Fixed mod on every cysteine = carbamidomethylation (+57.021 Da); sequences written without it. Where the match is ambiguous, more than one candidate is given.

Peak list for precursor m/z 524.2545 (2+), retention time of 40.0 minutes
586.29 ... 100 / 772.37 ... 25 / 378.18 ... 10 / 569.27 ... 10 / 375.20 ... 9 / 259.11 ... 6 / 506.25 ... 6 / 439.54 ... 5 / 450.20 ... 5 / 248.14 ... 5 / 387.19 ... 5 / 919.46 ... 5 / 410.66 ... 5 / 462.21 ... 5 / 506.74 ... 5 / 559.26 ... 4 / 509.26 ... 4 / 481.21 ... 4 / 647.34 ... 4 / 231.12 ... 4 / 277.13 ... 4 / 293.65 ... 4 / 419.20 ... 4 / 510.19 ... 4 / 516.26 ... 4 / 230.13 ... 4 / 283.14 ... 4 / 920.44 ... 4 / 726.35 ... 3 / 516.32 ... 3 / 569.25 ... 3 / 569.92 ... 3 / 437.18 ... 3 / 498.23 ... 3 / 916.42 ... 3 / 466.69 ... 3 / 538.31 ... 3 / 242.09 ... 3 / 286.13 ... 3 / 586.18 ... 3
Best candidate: QFWPNAER
Estimated probability: 95%
Mods: none | Formula: C48H66N14O13 | Calculated mass: 1046.4934 Da | Share of listed intensity explained: 62% | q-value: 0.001 | Protein match: Glucosylceramidase (SAMN05444388_101372, A0A1M5GE51) | Stretches of unproven order: Q1-F2, A6-R8
Fragment assignments:
586.29 → y5
772.37 → y6
378.18 → y6-NH3 2+
569.27 → y5-NH3
375.20 → y3
259.11 → b2-NH3
248.14 → a2
462.21 → b3
559.26 → b4
293.65 → y5 2+
283.14 → int PNA

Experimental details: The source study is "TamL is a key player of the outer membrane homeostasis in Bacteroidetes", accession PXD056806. The sample was obtained from Flavobacterium johnsoniae. Sample details: medium: CYE medium. Protease used: trypsin. Instrument used: timsTOF Pro.